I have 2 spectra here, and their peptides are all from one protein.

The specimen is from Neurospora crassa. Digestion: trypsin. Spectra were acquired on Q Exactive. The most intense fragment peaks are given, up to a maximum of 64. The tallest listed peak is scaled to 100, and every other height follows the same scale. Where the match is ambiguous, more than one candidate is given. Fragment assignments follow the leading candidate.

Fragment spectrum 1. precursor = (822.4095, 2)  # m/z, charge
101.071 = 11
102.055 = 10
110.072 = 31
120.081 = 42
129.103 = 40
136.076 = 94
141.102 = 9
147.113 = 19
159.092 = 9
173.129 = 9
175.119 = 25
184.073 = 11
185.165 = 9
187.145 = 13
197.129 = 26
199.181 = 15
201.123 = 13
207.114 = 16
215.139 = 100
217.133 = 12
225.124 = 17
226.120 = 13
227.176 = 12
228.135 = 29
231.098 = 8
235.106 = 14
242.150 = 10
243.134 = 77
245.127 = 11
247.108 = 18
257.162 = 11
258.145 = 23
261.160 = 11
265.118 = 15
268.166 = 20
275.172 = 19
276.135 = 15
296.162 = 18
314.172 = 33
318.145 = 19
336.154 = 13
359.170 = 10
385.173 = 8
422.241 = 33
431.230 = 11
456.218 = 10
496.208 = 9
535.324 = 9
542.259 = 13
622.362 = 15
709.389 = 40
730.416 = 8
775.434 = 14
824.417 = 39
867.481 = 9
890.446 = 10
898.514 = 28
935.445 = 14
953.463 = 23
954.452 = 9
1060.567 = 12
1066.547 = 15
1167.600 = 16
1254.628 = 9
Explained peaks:
y1	147.11
y2	275.17
y3	422.24
y4	535.32
y5	622.36
y6	709.39
y7	824.42
y8	953.46
y9	1066.55
y10	1167.60
b2	243.13
b3	314.17
b8	935.45
y1-H2O	129.10
y2-H2O	257.16
y2-NH3	258.15
b2-H2O	225.12
b3-H2O	296.16
a1	102.06
a2	215.14
internal SL-CO	173.13
internal SL	201.12
internal AY-CO	207.11
internal AY	235.11
internal YT-H2O	247.11
internal LF	261.16
internal YT	265.12
internal FQ	276.14
internal AYT-H2O	318.15
internal AYT	336.15
imm Q	101.07
imm F	120.08
imm Y	136.08
Top hit: ELAYTLEN(deam)SSLFQK (99%)

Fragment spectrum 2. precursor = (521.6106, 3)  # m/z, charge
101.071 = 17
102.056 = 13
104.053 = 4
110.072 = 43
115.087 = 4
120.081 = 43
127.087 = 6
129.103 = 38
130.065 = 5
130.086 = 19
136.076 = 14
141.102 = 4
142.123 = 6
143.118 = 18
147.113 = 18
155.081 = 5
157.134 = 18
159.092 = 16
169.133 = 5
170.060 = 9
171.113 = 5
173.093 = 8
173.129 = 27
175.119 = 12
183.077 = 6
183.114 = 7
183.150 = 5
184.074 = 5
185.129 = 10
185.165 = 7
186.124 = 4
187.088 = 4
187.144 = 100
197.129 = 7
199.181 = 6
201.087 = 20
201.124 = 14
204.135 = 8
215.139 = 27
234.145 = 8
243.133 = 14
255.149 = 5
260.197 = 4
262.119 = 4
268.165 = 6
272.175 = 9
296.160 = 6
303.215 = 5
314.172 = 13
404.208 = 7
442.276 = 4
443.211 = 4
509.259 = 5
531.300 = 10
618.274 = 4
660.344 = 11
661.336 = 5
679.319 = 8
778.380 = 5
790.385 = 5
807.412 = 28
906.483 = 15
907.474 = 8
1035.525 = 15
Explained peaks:
y1	147.11
y2	303.22
y4	531.30
y5	660.34
y6	807.41
y6^2+	404.21
y7	906.48
y8	1035.53
b2	215.14
y1-H2O	129.10
y1-NH3	130.09
y6-NH3	790.39
y8-H2O^2+	509.26
b2-H2O	197.13
a2	187.14
internal LEA-H2O	296.16
internal LEA	314.17
internal EAIE	443.21
imm E	102.06
imm F	120.08
Top hit: TLEAIEVFENNRK (99%)

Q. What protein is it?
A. NADP-specific glutamate dehydrogenase (gdh, P00369).

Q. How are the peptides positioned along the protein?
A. ELAYTLENSSLFQK (16-29), TLEAIEVFENNRK (342-354).

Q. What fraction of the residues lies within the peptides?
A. They cover 6% of the protein, 27 of its 454 residues.